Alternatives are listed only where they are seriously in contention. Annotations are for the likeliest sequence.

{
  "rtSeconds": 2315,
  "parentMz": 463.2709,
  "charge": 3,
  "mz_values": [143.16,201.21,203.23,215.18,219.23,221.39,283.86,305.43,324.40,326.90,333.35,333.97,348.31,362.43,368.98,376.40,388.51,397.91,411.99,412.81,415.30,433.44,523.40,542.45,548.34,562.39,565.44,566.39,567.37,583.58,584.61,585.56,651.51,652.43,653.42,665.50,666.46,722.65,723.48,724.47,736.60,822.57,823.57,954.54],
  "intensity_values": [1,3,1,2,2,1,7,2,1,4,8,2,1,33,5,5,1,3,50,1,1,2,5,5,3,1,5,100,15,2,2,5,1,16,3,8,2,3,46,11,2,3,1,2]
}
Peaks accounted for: y2 566.39, y2^2 283.86, y3 665.50, y3^2 333.35, y4^2 368.98, b1 376.40, b2 523.40, b3 652.43, b4 723.48, b4^2 362.43, b5 822.57, b5^2 411.99, y2-H2O 548.34, y2 iso1 567.37, b3 iso1 653.42, y3 iso1 666.46, b4 iso1 724.47, b5 iso1 823.57
Candidate sequences:
* [+304.2054]-AFEAVDK[+304.2054] - 0.98
Modifications: an iTRAQ 8-plex tag on the N-terminus and an iTRAQ 8-plex tag on K7; Elemental formula: C49[13C]14H102N14[15N]2O18; Explained intensity: 85%; Cleavages seen: 5 of 6; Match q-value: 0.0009; Protein: DnaJ homolog subfamily C member 8 (Dnajc8, Q642C0); Position in protein: 99-105; Neutral mass: 1386.791 Da; Order not fixed by the main ion series: D6-K7

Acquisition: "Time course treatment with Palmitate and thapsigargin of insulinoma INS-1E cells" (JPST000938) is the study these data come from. The specimen is from Rattus rattus. Experimental condition: material: INS-1E insulinoma cells; strain: INS-1E. Proteins were proteolysed with trypsin. These are CID spectra acquired on LTQ Orbitrap Velos. Low-resolution MS/MS; allow 0.5 m/z on fragment masses.